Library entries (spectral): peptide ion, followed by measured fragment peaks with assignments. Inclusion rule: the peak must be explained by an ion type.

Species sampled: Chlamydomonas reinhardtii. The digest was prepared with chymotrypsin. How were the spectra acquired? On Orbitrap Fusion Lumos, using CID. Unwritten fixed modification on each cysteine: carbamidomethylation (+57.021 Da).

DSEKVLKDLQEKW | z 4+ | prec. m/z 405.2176
175.071 0.03 "a2"
203.066 0.03 "b2"
386.211 0.14 "b10+++"
386.886 0.04 "y9+++"
462.235 0.20 "y3"
472.601 0.18 "y11+++"
473.753 0.08 "y7++"
501.612 0.05 "y12+++"
514.789 0.03 "b9++"
521.782 0.08 "y8-NH3++"
530.295 0.18 "y8++"
541.257 0.05 "b5-H2O"
559.267 1.00 "b5"
Estimated confidence: 99%